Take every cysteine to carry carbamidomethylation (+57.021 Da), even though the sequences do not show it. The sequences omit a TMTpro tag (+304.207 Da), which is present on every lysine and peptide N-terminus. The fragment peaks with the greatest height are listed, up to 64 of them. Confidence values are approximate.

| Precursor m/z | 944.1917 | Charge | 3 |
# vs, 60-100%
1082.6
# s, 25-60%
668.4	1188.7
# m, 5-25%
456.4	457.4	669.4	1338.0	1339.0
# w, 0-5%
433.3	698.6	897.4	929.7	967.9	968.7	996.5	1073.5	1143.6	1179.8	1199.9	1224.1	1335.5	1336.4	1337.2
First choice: QLTSYVGSVRPLVTELDPDAPIR 0.90
Matched intensity: 73%
Bond coverage: 6 of 22
Source protein: Nuclear pore complex protein Nup107 (NUP107, P57740)
Residues: 308-330
Protein's organism: Homo sapiens
Observed mass: 2829.553 Da
Order not fixed by the main ion series: L2-R10, L12-D17, P18-D19, P21-R23
Explained peaks:
mz,ion
456.4,y4
668.4,y6
1339.0,y12
433.3,b1
698.6,b10²⁺
1082.6,b17²⁺
1224.1,b20²⁺
457.4,y4 isotope
669.4,y6 isotope

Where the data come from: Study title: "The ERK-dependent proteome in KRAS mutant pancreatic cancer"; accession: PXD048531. Species: Homo sapiens. Sample conditions: material: cultured cells; health: pancreatic ductal adenocarcinoma (KRAS mutant); extract: total peptides (global proteome); multiplexed conditions: SCH772984 1 uM vs vehicle (DMSO), 1 h and 24 h; fraction: 8. For digestion, trypsin was used. Fragment spectra were generated by CID and measured on Orbitrap Fusion Lumos. MS2 resolution: low (0.5 m/z tolerance).